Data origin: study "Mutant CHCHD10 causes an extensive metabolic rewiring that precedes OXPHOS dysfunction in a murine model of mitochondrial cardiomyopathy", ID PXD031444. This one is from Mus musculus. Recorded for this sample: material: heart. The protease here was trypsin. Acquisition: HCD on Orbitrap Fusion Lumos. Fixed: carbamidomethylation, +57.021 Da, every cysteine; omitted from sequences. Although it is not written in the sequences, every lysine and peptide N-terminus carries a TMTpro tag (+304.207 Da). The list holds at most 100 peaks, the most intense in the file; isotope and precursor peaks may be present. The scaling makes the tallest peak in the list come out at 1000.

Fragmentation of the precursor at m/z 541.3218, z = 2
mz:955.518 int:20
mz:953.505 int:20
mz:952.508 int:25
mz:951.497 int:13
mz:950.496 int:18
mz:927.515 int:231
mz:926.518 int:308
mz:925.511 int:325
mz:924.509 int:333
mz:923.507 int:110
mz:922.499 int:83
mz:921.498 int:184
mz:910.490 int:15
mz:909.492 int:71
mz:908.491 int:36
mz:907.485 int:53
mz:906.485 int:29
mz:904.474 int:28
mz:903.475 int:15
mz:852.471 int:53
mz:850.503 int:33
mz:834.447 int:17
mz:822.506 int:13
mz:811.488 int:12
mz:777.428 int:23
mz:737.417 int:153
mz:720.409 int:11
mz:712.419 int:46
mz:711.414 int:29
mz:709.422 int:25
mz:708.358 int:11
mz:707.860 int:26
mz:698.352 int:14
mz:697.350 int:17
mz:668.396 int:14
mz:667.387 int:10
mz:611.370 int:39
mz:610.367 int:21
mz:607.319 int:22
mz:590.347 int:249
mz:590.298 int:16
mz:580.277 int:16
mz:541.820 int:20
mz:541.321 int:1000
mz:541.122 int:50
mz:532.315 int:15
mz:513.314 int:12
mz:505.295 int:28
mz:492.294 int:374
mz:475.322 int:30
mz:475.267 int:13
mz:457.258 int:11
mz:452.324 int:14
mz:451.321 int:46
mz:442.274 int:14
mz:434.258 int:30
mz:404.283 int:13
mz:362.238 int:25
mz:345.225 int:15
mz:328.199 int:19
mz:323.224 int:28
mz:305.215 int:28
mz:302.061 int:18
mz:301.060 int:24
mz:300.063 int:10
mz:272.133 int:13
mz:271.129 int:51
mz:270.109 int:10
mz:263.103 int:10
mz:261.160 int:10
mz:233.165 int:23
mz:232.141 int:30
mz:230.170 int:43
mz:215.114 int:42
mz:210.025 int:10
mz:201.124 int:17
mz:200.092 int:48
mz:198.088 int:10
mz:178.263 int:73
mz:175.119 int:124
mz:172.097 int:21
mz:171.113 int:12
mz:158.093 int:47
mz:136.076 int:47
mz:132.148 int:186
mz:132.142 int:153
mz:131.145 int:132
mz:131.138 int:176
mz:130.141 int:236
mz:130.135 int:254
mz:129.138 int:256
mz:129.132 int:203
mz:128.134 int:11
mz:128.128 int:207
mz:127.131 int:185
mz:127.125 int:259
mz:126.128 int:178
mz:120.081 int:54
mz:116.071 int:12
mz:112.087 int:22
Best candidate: GIDFIGR
Conf.: 99%
Elemental formula: C43[13C]7H81N11[15N]2O13 | Mass error: +3.5 ppm | Share of listed intensity explained: 62% | Source protein: Pyruvate dehydrogenase phosphatase regulatory subunit, mitochondrial (Pdpr, Q7TSQ8) | Location: 745-751 | Precursor neutral mass: 1080.629 Da | Residues whose order the peaks leave open: none
Ion assignments: immonium R-NH3 (112.087), immonium F (120.081), reporter (126.128), reporter (127.125), reporter (127.131), reporter (128.128), reporter (128.134), reporter (129.132), reporter (129.138), reporter (130.135), reporter (130.141), reporter (131.138), reporter (131.145), reporter (132.142), reporter (132.148), y1-NH3 (158.093), y1 (175.119), y2-NH3 (215.114), y2 (232.141), tag ion (305.215), y3-NH3 (328.199), y3 (345.225), b1 (362.238), y4-NH3 (475.267), b2 (475.322), y4 (492.294), parent-H2O++ (532.315), parent++ (541.321), parent++ isotope (541.820), y5-NH3 (590.298), b3 (590.347), y5 (607.319), a4 (709.422), y6 (720.409), b4 (737.417), a5 (822.506), b5 (850.503)